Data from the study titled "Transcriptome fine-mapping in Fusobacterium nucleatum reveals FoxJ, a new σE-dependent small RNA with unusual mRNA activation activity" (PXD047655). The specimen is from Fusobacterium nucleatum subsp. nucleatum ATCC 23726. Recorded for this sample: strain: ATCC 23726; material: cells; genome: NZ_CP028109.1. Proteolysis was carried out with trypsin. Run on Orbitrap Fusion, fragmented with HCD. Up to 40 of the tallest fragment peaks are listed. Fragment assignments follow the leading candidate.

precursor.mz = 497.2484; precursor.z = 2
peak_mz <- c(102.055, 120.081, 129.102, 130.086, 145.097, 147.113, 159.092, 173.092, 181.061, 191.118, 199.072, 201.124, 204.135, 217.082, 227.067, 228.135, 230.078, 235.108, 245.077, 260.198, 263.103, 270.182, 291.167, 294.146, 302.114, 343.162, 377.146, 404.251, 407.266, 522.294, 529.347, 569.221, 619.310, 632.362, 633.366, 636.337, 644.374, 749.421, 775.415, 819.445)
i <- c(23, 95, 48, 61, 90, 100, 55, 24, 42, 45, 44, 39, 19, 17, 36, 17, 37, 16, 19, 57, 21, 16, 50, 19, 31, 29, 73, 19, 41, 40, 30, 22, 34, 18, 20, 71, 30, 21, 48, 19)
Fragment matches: 147.11 y1, 260.20 y2, 407.27 y3, 522.29 y4, 636.34 y5, 749.42 y6, 245.08 b2, 129.10 y1-H2O, 130.09 y1-NH3, 619.31 y5-NH3, 227.07 b2-H2O, 569.22 b5-H2O, 102.06 a1, 217.08 a2, 228.14 int(LN), 230.08 int(ND), 235.11 int(DF-CO), 263.10 int(DF), 343.16 int(DLN), 377.15 int(NDF), 120.08 imm. F
Peptide: EDLNDFLK
Chance of being right: 99%
Also possible: none
Modifications: none
Elemental formula: C44H68N10O16
Monoisotopic mass: 992.4815 Da
Error: +0.8 ppm
Matched intensity: 57%
Bonds covered: 6 of 7
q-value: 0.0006
Protein: Uncharacterized protein (HMPREF0397_1134, D5RD49)
Residues: 9-16
Organism: Fusobacterium nucleatum